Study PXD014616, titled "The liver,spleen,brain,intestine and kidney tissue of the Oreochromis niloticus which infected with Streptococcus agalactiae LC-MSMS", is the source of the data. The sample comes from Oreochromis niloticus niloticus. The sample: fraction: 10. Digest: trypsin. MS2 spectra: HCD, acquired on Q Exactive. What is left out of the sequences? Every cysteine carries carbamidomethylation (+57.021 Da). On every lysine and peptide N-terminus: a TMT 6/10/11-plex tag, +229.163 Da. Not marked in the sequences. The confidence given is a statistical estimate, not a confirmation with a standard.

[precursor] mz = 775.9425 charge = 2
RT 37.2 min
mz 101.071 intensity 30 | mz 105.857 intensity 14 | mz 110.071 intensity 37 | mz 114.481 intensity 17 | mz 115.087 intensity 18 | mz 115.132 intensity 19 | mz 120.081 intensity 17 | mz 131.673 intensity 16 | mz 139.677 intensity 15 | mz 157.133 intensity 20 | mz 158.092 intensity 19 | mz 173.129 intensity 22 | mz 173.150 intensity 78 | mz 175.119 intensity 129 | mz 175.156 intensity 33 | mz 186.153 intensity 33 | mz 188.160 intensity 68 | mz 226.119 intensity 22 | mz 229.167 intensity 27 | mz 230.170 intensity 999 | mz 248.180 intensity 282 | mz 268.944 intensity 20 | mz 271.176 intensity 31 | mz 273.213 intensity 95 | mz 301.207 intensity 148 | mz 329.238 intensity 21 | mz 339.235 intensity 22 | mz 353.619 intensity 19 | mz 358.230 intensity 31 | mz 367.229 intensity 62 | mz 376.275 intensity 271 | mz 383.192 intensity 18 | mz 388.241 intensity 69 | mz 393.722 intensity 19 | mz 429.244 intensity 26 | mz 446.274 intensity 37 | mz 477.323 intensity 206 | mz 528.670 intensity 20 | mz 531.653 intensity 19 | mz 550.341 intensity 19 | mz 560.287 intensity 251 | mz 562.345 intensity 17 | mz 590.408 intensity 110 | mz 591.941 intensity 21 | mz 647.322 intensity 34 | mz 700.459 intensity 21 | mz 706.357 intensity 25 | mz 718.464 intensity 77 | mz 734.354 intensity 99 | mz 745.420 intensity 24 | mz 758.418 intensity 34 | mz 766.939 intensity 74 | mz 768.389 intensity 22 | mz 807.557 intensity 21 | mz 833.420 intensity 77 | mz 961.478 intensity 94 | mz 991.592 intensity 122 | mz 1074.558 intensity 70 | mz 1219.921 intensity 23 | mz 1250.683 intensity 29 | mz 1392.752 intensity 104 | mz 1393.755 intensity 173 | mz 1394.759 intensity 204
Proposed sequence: ASGDSSVQLTK (confident)
Modified residues: only the fixed ones
Formula: C60[13C]8H117N15[15N]2O23
Precursor error: -0.8 ppm
Explained intensity: 61%
Backbone bonds with an ion: 9 of 10
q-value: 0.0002
From protein: CAP-Gly domain containing linker protein 1 (CLIP1, I3K6E2)
Order not fixed by the main ion series: G3-D4
Fragment ions: 376.275 -> y1, 477.323 -> y2, 590.408 -> y3, 718.464 -> y4, 991.592 -> y7, 1250.683 -> y10, 301.207 -> b1, 388.241 -> b2, 560.287 -> b4, 647.322 -> b5, 734.354 -> b6, 833.420 -> b7, 961.478 -> b8, 1074.558 -> b9, 700.459 -> y4-H2O, 273.213 -> a1, 706.357 -> a6, 766.939 -> prec-H2O++, 101.071 -> imm(Q), 230.170 -> intact tag